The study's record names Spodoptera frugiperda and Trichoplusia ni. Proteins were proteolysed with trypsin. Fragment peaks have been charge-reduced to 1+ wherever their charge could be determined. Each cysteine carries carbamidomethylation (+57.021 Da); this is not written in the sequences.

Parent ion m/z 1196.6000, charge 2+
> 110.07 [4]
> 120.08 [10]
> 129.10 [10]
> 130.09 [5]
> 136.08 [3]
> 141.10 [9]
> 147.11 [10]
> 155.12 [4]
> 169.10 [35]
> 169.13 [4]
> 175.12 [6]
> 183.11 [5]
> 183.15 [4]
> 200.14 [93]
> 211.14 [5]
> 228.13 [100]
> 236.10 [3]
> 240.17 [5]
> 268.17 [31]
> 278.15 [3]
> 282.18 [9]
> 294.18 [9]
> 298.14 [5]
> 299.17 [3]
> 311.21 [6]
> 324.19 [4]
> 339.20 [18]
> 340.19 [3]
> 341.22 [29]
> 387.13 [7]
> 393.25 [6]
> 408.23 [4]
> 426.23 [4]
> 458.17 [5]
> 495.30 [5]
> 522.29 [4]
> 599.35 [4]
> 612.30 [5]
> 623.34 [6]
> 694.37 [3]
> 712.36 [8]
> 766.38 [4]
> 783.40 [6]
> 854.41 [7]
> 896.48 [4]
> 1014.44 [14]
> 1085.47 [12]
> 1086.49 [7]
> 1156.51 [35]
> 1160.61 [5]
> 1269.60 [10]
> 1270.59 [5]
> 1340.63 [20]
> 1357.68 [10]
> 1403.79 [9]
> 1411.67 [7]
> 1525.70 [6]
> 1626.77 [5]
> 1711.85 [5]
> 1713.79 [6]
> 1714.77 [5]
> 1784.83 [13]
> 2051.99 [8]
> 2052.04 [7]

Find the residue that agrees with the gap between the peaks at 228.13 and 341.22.
Measured gap 113.09 versus residue mass 113.08: a match to leucine or isoleucine (L/I).

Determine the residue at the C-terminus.
Lysine, i.e. K.

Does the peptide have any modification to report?
No.

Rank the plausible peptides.
1. NIIPAVASTNAAIAACCATEVFK	confident

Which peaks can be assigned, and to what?
120.08 = imm. F; 129.10 = y_1-H2O; 130.09 = y_1-NH3; 141.10 = internal PA-CO; 147.11 = y_1; 169.10 = internal PA; 183.15 = internal IP-CO; 200.14 = a_2; 211.14 = internal IP; 228.13 = b_2; 268.17 = internal PAV; 282.18 = internal IPA; 294.18 = y_2; 324.19 = b_3-NH3; 339.20 = internal PAVA; 341.22 = b_3; 393.25 = y_3; 426.23 = internal PAVAS; 522.29 = y_4; 623.34 = y_5; 854.41 = y_7; 1014.44 = y_8; 1085.47 = y_9; 1156.51 = y_10; 1269.60 = y_11; 1340.63 = y_12; 1411.67 = y_13; 1525.70 = y_14; 1626.77 = y_15; 1713.79 = y_16; 1784.83 = y_17; 2051.99 = y_20

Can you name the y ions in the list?
y1, y2, y3, y4, y5, y7, y8, y9, y10, y11, y12, y13, y14, y15, y16, y17 and y20.

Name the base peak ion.
The peak at m/z 228.13 is the ion b_2, which here means the first 2 residues (NI), charge 1+.